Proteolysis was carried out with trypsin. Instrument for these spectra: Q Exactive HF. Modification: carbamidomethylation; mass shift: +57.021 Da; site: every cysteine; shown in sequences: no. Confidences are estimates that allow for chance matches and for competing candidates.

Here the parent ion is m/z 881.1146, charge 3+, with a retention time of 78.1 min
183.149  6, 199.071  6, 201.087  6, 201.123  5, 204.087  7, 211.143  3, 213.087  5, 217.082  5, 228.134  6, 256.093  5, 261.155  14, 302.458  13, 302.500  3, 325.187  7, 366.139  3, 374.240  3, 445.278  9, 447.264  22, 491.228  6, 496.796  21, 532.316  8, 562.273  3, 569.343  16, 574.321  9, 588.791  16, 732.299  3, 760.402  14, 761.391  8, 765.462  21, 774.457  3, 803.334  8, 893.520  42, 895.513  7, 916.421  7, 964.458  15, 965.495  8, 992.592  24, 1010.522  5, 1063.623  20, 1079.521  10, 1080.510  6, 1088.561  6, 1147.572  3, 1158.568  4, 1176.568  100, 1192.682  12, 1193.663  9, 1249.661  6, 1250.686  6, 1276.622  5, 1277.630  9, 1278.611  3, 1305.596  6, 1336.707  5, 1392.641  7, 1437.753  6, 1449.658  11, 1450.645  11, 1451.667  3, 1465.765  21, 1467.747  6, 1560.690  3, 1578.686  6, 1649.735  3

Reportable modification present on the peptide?
Yes, modified as follows: deamidation on Q5.

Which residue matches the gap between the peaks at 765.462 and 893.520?
A residue mass of 128.059, that of glutamine (Q), matches the observed gap of 128.058.

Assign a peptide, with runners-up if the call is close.
VLRAQ[+0.9840]PVQVAEGSEPDGFWEALGGK (fairly confident)

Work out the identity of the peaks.
m/z 261.155: y(3) +GGK
m/z 374.240: y(4) +L
m/z 445.278: y(5) +A
m/z 574.321: y(6) +E
m/z 760.402: y(7) +W
m/z 1079.521: y(10) +DGF
m/z 1176.568: y(11) +P
m/z 588.791: y(11)^2
m/z 1305.596: y(12) +E
m/z 1392.641: y(13) +S
m/z 1449.658: y(14) +G
m/z 1578.686: y(15) +E
m/z 1649.735: y(16) +A
m/z 569.343: b(5)
m/z 765.462: b(7) +PV
m/z 893.520: b(8) +Q
m/z 447.264: b(8)^2
m/z 992.592: b(9) +V
m/z 496.796: b(9)^2
m/z 1063.623: b(10) +A
m/z 532.316: b(10)^2
m/z 1192.682: b(11) +E
m/z 1336.707: b(13) +GS
m/z 1465.765: b(14) +E
m/z 1158.568: y(11)-H2O
m/z 1560.690: y(15)-H2O
m/z 325.187: b(6)-NH3^2
m/z 199.071: internal SE-H2O
m/z 201.087: internal AQ[+0.9840]
m/z 213.087: internal PD
m/z 217.082: internal SE
m/z 228.134: internal VQ
m/z 732.299: internal PDGFWE

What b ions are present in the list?
b5, b7, b8, b9, b10, b11, b13 and b14.